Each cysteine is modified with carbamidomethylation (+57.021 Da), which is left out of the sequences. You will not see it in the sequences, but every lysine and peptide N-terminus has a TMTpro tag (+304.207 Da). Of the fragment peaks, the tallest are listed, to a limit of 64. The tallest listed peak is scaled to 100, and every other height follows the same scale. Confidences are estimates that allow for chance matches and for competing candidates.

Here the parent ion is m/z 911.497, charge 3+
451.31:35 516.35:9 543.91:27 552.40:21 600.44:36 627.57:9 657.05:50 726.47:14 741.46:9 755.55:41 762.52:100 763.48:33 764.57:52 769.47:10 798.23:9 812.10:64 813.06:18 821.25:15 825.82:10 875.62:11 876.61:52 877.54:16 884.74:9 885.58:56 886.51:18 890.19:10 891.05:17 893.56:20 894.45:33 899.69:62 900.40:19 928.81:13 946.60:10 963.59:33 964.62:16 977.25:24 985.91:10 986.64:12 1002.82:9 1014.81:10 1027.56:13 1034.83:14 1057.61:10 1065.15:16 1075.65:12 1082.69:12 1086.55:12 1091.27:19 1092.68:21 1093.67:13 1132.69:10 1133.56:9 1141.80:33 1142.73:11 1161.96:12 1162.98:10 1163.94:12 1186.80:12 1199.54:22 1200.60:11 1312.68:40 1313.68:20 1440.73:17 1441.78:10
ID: TTSFCNALIQSLESNPLTK 0.99
Chemical formula: C107[13C]14H200N26[15N]4O38S; Intensity explained: 65%; Backbone bonds with an ion: 13 of 18; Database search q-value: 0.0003; Organism: Homo sapiens; Neutral mass: 2731.469 Da
Marked peaks:
451.31: y1
552.40: y2
762.52: y4
876.61: y5
963.59: y6
1092.68: y7
741.46: b4
1086.55: b7
1199.54: b8
600.44: b8++
1312.68: b9
657.05: b9++
1440.73: b10
764.57: b11++
821.25: b12++
885.58: b13++
985.91: b15++
1034.83: b16++
1091.27: b17++
1141.80: b18++
946.60: y6-NH3
1075.65: y7-NH3
755.55: b11-H2O++
812.10: b12-H2O++
1132.69: b18-H2O++
763.48: y4 isotope
877.54: y5 isotope
964.62: y6 isotope
1093.67: y7 isotope
1200.60: b8 isotope
1313.68: b9 isotope
1441.78: b10 isotope

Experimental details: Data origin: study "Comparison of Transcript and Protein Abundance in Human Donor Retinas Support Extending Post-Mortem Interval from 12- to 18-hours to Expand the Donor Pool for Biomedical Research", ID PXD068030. The specimen is from Homo sapiens. The sample: material: retina (macular punch inferior to fovea); mixed in multiplex: post-mortem interval 12 h and 18 h, 7 donors; fraction: high pH fraction 32% acetonitrile. Digestion enzyme: trypsin. For these measurements the instrument was Orbitrap Eclipse and fragmentation was done by CID. The fragment scans are low resolution (about ±0.5 m/z).